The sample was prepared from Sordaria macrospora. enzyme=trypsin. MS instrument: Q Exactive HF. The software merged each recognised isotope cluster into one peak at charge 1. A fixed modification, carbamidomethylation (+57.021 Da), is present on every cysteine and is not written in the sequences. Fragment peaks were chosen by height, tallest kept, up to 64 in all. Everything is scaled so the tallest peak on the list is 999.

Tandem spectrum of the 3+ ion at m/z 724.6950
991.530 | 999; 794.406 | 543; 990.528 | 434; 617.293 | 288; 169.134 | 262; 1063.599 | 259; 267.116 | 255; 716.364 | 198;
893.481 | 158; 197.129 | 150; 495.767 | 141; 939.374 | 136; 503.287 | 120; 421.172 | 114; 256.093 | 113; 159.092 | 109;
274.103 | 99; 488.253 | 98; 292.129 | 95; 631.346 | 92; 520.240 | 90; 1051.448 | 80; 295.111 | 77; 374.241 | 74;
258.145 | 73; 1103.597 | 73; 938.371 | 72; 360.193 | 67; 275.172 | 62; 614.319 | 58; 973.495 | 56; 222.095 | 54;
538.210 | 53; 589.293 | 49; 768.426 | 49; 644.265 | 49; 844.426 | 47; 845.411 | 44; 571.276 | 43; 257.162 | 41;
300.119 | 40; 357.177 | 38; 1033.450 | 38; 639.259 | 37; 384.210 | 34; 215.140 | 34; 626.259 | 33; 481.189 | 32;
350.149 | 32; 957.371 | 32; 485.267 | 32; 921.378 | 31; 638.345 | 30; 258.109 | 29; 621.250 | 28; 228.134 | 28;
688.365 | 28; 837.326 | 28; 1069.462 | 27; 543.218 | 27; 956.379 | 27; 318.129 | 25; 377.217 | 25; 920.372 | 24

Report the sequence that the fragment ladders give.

Given a precursor m/z of 724.6950 and a charge of 3+, the neutral mass equals 2171.063 Da.

y ladder (C-terminus first), start = water + proton (19.018):
y2 275.172: +256.154 = possibly K + Q
y3 374.241: +99.069 = V
y4 503.287: +129.046 = E
y5 631.346: +128.059 = Q
y6 794.406: +163.060 = Y
y7 893.481: +99.075 = V
y8 990.528: +97.047 = P
y9 1103.597: +113.069 = L/I
From the last y ion up to MH+: 1068.47 = a gap that this step does not resolve

We read the b series from the N-terminus, starting from a proton (1.007):
b2 295.111: +294.104 = possibly F + M(+15.99), or M + Y
b3 481.189: +186.078 = W
b4 538.210: +57.021 = G
b5 639.259: +101.049 = T
b? 956.379: +317.120 = possibly M + W
b? 1069.462: +113.083 = L/I

The steps fix <gap 294.104>WGT<gap 317.120>LLPVYQEV<gap 256.154>, where a mass stands for residues that they leave open. L stands for leucine or isoleucine, which have the same mass.

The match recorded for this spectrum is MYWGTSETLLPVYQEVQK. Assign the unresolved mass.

MY weighs 294.104, for the gap of 294.104.
SET weighs 317.122, for the gap of 317.120.
QK weighs 256.154, for the gap of 256.154.
The peptide's calculated mass is 2171.061 Da.

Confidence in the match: 99%
Peak annotations: 794.41 y6; 990.53 y8; 617.29 PVYQE internal; 169.13 PV-CO internal; 267.12 a2; 716.36 PVYQEV internal; 893.48 y7; 197.13 PV internal; 495.77 y8++; 503.29 y4; 421.17 YQE internal; 159.09 imm(W); 488.25 PVYQ internal; 292.13 YQ internal; 631.35 y5; 520.24 VYQE internal; 1051.45 b9-H2O; 295.11 b2; 374.24 y3; 258.15 y2-NH3; 1103.60 y9; 938.37 b8-H2O; 360.19 PVY internal; 275.17 y2; 614.32 y5-NH3; 973.50 y8-NH3; 538.21 b4; 257.16 y2-H2O; 300.12 TSE-H2O internal; 357.18 QEV internal; 639.26 b5; 215.14 TL internal; 481.19 b3; 350.15 YW internal; 485.27 y4-H2O; 258.11 QE internal; 621.25 b5-H2O; 228.13 VQ internal; 837.33 b7-H2O; 1069.46 b9; 956.38 b8; 318.13 TSE internal